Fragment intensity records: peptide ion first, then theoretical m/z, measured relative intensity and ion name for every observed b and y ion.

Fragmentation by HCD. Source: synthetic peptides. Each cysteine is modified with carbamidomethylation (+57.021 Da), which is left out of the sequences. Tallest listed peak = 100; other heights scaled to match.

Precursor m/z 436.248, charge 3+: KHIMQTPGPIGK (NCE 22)
147.113	2	y1
204.134	4	y2
207.639	1	y4++
255.646	1	b4++
266.161	2	b2
284.676	45	y6++
317.218	1	y3
319.676	5	b5++
335.200	5	y7++
370.200	23	b6++
379.245	6	b3
399.229	1	y8++
414.271	7	y4
418.726	2	b7++
447.237	3	b8++
464.750	2	y9++
471.293	11	y5
495.763	1	b9++
510.286	3	b4
521.292	1	y10++
552.305	2	b10++
568.345	100	y6
580.816	7	b11++
589.821	2	y11++
638.344	7	b5
669.393	12	y7
739.392	12	b6
797.452	1	y8
893.466	1	b8

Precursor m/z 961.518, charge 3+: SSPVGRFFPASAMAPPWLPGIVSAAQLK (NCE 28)
147.113	4	y1
260.197	5	y2
388.255	2	y3
459.293	4	y4
492.298	7	y10++
523.775	2	b10++
530.330	2	y5
548.840	1	y11++
567.291	3	b11++
602.809	8	b12++
617.362	6	y6
668.329	3	b13++
716.430	4	y7
738.932	100	y14++
752.374	3	b15++
878.452	8	b8
886.536	3	y9
893.940	2	b17++
950.482	2	b18++
983.588	57	y10
1046.542	5	b10
1096.672	7	y11
1133.574	3	b11
1133.596	3	b22++
1204.611	10	b12
1282.752	5	y12
1335.651	9	b13
1406.688	53	b14
1476.857	23	y14
1899.957	2	b18

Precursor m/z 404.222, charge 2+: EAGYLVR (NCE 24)
175.119	22	y1
201.087	5	b2
258.108	1	b3
274.187	45	y2
275.671	7	y4++
304.182	3	y5++
339.700	2	y6++
387.271	100	y3
550.335	11	y4
607.356	52	y5
678.393	5	y6

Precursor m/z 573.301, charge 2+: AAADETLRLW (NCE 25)
143.081	77	b2
205.097	40	y1
214.119	35	b3
318.181	47	y2
329.146	29	b4
409.232	3	y6++
414.714	18	b8++
458.188	15	b5
466.745	4	y7++
471.256	5	b9++
474.282	45	y3
502.264	32	y8++
537.783	13	y9++
559.236	10	b6
587.366	50	y4
672.320	6	b7
688.414	87	y5
817.457	58	y6
828.421	53	b8
932.484	98	y7
941.505	44	b9
1003.521	100	y8
1074.558	6	y9

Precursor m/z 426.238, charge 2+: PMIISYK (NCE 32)
147.113	57	y1
229.101	83	b2
310.176	55	y2
342.185	25	b3
397.208	100	y3
455.269	3	b4
510.292	55	y4
542.301	5	b5
623.376	75	y5
754.417	76	y6

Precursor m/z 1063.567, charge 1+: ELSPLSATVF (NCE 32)
166.086	8	y1
243.134	46	b2
265.155	40	y2
330.166	90	b3
427.219	75	b4
540.303	80	b5
627.335	63	b6
698.372	85	b7
734.408	100	y7
799.420	55	b8
898.488	9	b9

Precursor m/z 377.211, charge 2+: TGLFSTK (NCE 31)
147.113	38	y1
159.076	52	b2
248.160	35	y2
272.160	8	b3
335.193	59	y3
482.261	96	y4
595.345	57	y5
607.309	3	b6
652.366	100	y6

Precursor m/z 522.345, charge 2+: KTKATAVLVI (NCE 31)
132.102	19	y1
230.150	3	b2
231.170	40	y2
301.187	2	b6++
344.254	1	y3
350.721	14	b7++
358.245	4	b3
407.263	30	b8++
429.282	4	b4
456.797	8	b9++
530.330	6	b5
601.367	11	b6
686.445	1	y7
700.435	52	b7
813.519	100	b8
912.588	19	b9
915.587	1	y9

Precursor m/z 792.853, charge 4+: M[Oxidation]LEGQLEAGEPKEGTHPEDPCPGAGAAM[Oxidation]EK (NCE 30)
147.113	7	y1
261.127	100	b2
276.155	6	y2
283.136	3	y5++
390.169	71	b3
423.191	13	y3
424.203	58	y9++
447.191	6	b4
494.228	13	y4
504.218	4	y10++
552.744	25	y11++
565.265	6	y5
575.249	10	b5
610.258	7	y12++
622.286	28	y6
650.316	13	b12++
650.635	2	b18+++
688.333	11	b6
688.977	8	b19+++
693.324	13	y7
698.979	12	y20+++
721.328	1	b20+++
723.305	47	y14++
750.345	19	y8
774.672	3	b21+++
784.679	10	y23+++
791.835	3	y15++
793.872	16	b15++
817.376	5	b7
827.693	13	y24+++
847.398	80	y9
862.401	5	b16++
865.388	18	y25+++
870.869	3	y17++
908.074	3	y26+++
916.074	2	b27+++
927.081	46	y27+++
935.391	3	y18++
945.435	3	b9
970.096	45	y28+++
975.449	2	b18++
1007.428	5	y10
1007.790	7	y29+++
1032.963	5	b19++
1047.965	20	y20++
1074.477	3	b10
1104.481	41	y11
1112.486	2	y21++
1140.997	8	y22++
1161.504	5	b21++
1176.515	10	y23++
1219.508	7	y12
1241.036	6	y24++
1297.578	2	y25++
1445.604	8	y14

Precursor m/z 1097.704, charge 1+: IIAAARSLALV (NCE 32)
227.175	32	b2
298.213	58	b3
369.250	49	b4
440.287	26	b5
596.388	100	b6
658.425	20	y6
683.420	15	b7
729.462	15	y7
796.504	29	b8
800.499	18	y8
867.541	58	b9
980.625	87	b10

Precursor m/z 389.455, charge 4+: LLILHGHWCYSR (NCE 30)
175.119	14	y1
227.175	30	b2
262.151	12	y2
368.159	25	y8+++
405.854	13	y9+++
425.214	28	y3
443.549	5	y10+++
454.695	23	y6++
483.206	36	y7++
551.735	100	y8++
585.245	52	y4
608.277	47	y9++
664.819	15	y10++
771.324	52	y5
908.383	28	y6
965.405	78	y7
1102.464	3	y8